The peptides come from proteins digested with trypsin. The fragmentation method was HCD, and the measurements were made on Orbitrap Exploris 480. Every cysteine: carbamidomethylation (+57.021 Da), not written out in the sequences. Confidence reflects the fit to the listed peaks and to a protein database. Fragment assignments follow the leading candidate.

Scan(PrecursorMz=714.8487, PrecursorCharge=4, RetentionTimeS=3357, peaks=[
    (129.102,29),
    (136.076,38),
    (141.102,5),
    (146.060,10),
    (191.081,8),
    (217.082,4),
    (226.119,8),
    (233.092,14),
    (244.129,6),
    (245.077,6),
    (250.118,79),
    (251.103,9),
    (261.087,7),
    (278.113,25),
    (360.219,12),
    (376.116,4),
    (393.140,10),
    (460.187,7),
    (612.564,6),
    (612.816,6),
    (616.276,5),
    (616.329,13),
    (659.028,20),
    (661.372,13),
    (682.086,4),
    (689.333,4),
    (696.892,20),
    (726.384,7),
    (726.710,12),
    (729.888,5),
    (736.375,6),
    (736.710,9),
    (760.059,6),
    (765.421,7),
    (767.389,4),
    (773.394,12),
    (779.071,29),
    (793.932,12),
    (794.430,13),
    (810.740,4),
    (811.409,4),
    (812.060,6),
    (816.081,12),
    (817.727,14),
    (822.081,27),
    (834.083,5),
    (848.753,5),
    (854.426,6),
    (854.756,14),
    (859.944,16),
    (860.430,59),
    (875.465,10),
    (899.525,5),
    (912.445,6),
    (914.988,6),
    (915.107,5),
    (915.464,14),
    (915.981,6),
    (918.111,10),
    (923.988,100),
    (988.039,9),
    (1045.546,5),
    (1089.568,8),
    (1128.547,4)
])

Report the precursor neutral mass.
2855.366 Da, found by subtracting 1.00728 from the m/z and multiplying the difference by 4.

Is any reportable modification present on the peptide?
No modification to report.

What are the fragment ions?
y1-H2O at 129.10; imm(Y) at 136.08; int(DE-CO) at 217.08; int(DK) at 244.13; int(DE) at 245.08; a2 at 250.12; b2-NH3 at 261.09; b2 at 278.11; y5²⁺ at 360.22; b3-NH3 at 376.12; b3 at 393.14; y16³⁺ at 616.33; y17³⁺ at 659.03; y11²⁺ at 661.37; y12²⁺ at 696.89; y19³⁺ at 726.38; y20³⁺ at 760.06; y13²⁺ at 765.42; y21³⁺ at 779.07; y14²⁺ at 793.93; y14²⁺ 13C at 794.43; y22³⁺ at 822.08; y23³⁺ at 860.43; y15²⁺ at 875.47; y16-H2O²⁺ at 914.99; y16²⁺ at 923.99; y17²⁺ at 988.04; y18²⁺ at 1045.55

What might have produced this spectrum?
NYDEGTSDKPYGHAFVAGIDRYPRK
Reliability: near certain